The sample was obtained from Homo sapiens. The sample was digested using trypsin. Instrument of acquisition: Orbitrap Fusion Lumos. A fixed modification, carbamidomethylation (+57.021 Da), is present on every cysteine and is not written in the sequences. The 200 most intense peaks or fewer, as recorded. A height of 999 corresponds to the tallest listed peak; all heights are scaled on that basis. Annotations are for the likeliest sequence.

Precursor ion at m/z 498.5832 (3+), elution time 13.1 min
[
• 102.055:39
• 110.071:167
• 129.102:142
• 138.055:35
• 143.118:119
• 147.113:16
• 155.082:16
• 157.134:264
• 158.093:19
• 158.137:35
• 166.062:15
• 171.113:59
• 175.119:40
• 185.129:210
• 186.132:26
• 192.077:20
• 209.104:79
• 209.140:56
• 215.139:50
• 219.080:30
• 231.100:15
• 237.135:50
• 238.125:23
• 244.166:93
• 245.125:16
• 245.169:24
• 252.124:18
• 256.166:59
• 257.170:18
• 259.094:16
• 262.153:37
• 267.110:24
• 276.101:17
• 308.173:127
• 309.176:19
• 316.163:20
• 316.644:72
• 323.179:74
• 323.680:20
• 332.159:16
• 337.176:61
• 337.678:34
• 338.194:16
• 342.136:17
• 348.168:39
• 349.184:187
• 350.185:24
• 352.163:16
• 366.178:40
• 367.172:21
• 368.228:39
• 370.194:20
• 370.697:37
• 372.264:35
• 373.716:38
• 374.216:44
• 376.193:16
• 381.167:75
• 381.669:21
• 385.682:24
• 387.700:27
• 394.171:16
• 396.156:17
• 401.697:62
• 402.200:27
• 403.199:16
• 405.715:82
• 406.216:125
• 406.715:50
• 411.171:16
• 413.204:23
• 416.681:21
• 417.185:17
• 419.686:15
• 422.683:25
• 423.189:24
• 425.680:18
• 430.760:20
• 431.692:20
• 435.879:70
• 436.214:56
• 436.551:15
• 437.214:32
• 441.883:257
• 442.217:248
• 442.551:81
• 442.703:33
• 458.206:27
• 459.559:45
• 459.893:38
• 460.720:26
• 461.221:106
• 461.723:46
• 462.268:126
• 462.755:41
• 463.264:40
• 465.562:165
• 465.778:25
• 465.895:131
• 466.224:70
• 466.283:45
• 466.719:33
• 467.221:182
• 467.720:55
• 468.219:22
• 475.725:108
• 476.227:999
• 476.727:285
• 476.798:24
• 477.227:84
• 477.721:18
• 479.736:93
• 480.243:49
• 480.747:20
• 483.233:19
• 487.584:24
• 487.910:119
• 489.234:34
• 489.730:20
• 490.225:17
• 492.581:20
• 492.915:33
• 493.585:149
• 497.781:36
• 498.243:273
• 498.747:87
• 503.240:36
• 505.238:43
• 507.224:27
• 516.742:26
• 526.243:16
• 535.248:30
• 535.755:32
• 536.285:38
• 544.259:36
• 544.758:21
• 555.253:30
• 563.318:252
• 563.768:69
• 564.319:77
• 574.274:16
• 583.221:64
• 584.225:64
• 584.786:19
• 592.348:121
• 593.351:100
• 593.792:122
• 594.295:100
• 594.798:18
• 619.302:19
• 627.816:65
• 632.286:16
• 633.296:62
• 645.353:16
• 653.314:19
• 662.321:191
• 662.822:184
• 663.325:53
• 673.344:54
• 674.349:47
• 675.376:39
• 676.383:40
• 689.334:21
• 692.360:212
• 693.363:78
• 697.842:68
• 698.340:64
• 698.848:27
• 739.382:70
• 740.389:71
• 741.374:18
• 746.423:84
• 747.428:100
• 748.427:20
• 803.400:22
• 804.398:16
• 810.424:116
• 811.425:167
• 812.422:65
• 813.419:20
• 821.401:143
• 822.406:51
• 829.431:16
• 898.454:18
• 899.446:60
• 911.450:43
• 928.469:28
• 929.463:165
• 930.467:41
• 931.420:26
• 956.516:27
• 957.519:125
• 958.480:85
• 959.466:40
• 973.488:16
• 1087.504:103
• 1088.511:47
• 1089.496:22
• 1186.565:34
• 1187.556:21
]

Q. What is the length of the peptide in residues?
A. Its length is 13 residues.

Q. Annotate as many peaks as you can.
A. y1 = 175.12, y2 = 262.15, y3 = 349.18, y4 = 462.27, y5 = 563.32, y6 = 692.36, y7 = 821.40, y8^2 = 479.74, y9 = 1087.50, y9^2 = 544.26, y10 = 1186.57, y10^2 = 593.79, y11^2 = 662.32, y11^3 = 441.88, y12^2 = 697.84, y12^3 = 465.56, b2 = 171.11, b3 = 308.17, b5 = 536.29, b6 = 673.34, b6^2 = 337.18, b7^2 = 401.70, b8 = 931.42, b9^2 = 516.74, y1-17 = 158.09, y2-17 = 245.13, y3-17 = 332.16, y7-18 = 803.40, y9-18^2 = 535.25, y10-18^2 = 584.79, y11-18^2 = 653.31, a2 = 143.12, a6 = 645.35, precursor-18^3 = 492.58, precursor-17^3 = 492.92, int(HVE-18) = 348.17, int(HVE) = 366.18, int(EHE) = 396.16, int(AHVE) = 437.21, int(HVEH) = 503.24, Imm-E = 102.06, Imm-H = 110.07, b3 13C = 309.18, b6^2 13C = 337.68, y3 13C = 350.19, b7^2 13C = 402.20, y11^3 13C = 442.22, y11^3 13C2 = 442.55, y12^3 13C = 465.90, y9-18^2 13C = 535.76, y9^2 13C = 544.76, y5 13C = 564.32, y10^2 13C = 594.30, y10^2 13C2 = 594.80, y11^2 13C = 662.82, y11^2 13C2 = 663.33, b6 13C = 674.35, y6 13C = 693.36, y12^2 13C = 698.34, y12^2 13C2 = 698.85, y7-18 13C = 804.40, y7 13C = 822.41, y9 13C = 1088.51

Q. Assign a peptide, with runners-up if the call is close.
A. VAHVEHEETLSSR (confident, 99%)